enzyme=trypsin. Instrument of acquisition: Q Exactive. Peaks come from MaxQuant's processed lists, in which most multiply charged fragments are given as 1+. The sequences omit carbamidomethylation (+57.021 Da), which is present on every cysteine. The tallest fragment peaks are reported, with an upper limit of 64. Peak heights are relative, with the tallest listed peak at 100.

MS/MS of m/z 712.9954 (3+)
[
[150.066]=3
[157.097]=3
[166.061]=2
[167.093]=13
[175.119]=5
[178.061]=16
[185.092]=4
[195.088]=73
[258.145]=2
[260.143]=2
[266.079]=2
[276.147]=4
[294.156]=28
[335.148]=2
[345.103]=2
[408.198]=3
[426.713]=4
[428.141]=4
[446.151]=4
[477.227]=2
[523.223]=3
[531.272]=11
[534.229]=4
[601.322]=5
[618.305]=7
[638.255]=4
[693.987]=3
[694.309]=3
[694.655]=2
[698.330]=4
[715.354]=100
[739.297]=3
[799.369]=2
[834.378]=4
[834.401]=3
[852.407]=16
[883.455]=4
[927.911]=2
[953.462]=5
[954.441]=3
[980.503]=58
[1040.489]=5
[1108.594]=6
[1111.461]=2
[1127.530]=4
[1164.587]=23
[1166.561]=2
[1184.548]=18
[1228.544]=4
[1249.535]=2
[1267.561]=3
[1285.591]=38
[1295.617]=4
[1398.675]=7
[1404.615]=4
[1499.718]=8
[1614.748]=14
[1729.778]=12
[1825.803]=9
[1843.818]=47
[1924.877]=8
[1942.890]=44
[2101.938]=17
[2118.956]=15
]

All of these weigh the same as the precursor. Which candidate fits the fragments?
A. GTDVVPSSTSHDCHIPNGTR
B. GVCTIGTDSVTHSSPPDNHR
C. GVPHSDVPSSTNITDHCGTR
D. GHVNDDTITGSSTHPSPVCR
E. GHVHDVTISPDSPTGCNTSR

D
How many b and y ions match? 3 for A, 5 for B, 3 for C, 24 for D and 6 for E.

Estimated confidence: very high, 99%
Labelled peaks: y1 at 175.119; y2 at 335.148; y4 at 531.272; y5 at 618.305; y6 at 715.354; y7 at 852.407; y7(2+) at 426.713; y8 at 953.462; y9 at 1040.489; y10 at 1127.530; y11 at 1184.548; y13 at 1398.675; y14 at 1499.718; y15 at 1614.748; y16 at 1729.778; y17 at 1843.818; y18 at 1942.890; y19(3+) at 693.987; b2 at 195.088; b3 at 294.156; b4 at 408.198; b5 at 523.223; b6 at 638.255; b7 at 739.297; b9(2+) at 477.227; y6-NH3 at 698.330; y7-H2O at 834.401; y15-NH3(2+) at 799.369; y17-H2O at 1825.803; y18-H2O at 1924.877; b3-H2O at 276.147; b8-H2O at 834.378; b13-H2O at 1267.561; b14-H2O at 1404.615; a2 at 167.093; int. PS-CO at 157.097; int. PS at 185.092; int. NDD at 345.103; int. NDDT at 446.151